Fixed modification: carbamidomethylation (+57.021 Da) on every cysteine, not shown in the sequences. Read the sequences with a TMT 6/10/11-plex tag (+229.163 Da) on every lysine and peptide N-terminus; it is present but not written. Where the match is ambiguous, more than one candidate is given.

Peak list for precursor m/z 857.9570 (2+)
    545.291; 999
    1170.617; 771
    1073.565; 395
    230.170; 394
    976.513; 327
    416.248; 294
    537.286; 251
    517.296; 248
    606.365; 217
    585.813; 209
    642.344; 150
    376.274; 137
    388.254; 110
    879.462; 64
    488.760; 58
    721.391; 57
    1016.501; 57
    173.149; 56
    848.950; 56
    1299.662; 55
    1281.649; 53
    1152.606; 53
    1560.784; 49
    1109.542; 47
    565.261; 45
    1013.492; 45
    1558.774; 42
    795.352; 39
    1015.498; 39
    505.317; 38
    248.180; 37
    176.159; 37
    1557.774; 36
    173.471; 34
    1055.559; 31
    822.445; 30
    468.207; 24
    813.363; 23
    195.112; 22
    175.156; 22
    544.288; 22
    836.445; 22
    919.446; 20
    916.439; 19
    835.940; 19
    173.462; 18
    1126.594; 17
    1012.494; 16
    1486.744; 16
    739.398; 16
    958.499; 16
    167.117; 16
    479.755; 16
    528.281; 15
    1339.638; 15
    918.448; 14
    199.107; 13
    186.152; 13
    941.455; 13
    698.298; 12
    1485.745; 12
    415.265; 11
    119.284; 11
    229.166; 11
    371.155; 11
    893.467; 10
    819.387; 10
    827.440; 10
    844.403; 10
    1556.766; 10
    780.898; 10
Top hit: WEPPPGTDTEK (99%)
Modifications: only the fixed ones
Calculated mass: 1713.8979 Da
Share of listed intensity explained: 86%
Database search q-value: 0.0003
Protein's organism: Chaetomium thermophilum
Precursor neutral mass: 1713.899 Da
Peak labels:
  376.27 y1 +K
  505.32 y2 +E
  606.37 y3 +T
  721.39 y4 +D
  822.45 y5 +T
  879.46 y6 +G
  976.51 y7 +P
  488.76 y7++
  1073.57 y8 +P
  537.29 y8++
  1170.62 y9 +P
  585.81 y9++
  1299.66 y10 +E
  416.25 b1 +W
  545.29 b2 +E
  642.34 b3 +P
  739.40 b4 +P
  836.45 b5 +P
  893.47 b6 +G
  1109.54 b8 +TD
  1339.64 b10 +TE
  958.50 y7-H2O
  479.76 y7-H2O++
  1055.56 y8-H2O
  528.28 y8-H2O++
  1152.61 y9-H2O
  1281.65 y10-H2O
  388.25 a1
  517.30 a2
  848.95 precursor-H2O++
  167.12 internal-PP-CO
  195.11 internal-PP
  371.16 internal-PGTD
  468.21 internal-PPGTD
  565.26 internal-PPPGTD
  230.17 whole tag

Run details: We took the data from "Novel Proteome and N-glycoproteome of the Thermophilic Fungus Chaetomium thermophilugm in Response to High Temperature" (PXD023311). Taxonomy: Thermochaetoides thermophila. Experimental condition: strain: CGMCC 3.17990; material: mycelium; medium: CCM medium; time: 3 days growth; temperature: 30, 50 and 55 °C mixed in one TMT set; fraction: 7. The enzyme used for digestion was trypsin. Mass spectrometer: Q Exactive Plus. Fragmentation method: HCD.